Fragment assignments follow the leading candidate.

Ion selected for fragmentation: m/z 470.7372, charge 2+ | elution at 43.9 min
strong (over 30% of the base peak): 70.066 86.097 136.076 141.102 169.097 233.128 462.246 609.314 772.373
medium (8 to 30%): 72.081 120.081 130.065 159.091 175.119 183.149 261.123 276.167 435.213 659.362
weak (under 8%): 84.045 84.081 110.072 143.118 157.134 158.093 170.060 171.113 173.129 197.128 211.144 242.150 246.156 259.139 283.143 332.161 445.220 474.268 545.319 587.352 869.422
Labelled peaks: 175.119 [y1], 276.167 [y2], 462.246 [y3], 609.314 [y4], 772.373 [y5], 169.097 [b2], 332.161 [b3], 158.093 [y1-NH3], 259.139 [y2-NH3], 445.220 [y3-NH3], 141.102 [a2], 233.128 [int PY-CO], 261.123 [int PY], 70.066 [imm(P)], 120.081 [imm(F)], 136.076 [imm(Y)], 159.091 [imm(W)]
Putative peptide: APYFWTR, 0.99
Modified residues: none | Molecular formula: C47H61N11O10 | Calculated mass: 939.4603 Da | Explained intensity: 72% | Bond coverage: 5 of 6 | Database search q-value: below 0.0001 | Protein match: Glycosyl transferase (FRAAL1237, Q0RRC2) | Organism: Frankia alni

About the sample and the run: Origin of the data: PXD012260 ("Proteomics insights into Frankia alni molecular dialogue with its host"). The sample was sourced from Frankia alni ACN14a. Digestion: trypsin. Measurements were performed with Q Exactive as the instrument.